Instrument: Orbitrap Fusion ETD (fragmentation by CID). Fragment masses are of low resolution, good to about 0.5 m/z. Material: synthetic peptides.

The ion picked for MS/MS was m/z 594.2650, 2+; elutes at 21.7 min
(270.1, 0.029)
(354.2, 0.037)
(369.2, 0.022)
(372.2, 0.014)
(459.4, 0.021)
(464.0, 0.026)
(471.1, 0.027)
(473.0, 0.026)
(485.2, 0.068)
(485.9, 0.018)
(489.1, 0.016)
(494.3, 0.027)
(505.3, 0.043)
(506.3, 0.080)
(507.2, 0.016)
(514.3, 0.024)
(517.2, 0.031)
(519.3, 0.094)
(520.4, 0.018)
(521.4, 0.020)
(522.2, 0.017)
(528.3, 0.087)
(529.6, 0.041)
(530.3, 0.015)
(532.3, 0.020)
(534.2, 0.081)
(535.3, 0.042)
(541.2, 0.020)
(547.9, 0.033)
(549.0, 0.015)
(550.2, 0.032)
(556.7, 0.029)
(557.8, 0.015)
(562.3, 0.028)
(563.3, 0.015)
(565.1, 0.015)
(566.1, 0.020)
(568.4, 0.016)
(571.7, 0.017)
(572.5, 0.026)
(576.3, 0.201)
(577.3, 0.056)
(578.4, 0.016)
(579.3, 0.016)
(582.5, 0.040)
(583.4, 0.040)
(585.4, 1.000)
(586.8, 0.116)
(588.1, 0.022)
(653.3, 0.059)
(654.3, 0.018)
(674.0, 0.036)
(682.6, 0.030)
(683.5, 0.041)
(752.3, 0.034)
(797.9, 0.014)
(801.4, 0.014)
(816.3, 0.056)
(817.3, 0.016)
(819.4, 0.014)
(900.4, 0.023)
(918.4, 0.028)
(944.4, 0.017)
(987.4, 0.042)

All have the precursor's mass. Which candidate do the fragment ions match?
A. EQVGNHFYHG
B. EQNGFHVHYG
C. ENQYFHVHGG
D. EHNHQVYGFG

C.

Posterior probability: 99%
Annotated peaks: [(270.1, "y3"), (354.2, "b3-18"), (369.2, "y4"), (506.3, "y5"), (517.2, "b4-18"), (519.3, "b8-18^2"), (528.3, "b8^2"), (585.4, "precursor-18^2"), (653.3, "y6"), (654.3, "y6+i"), (816.3, "y7"), (817.3, "y7+i"), (900.4, "b7-18"), (918.4, "b7")]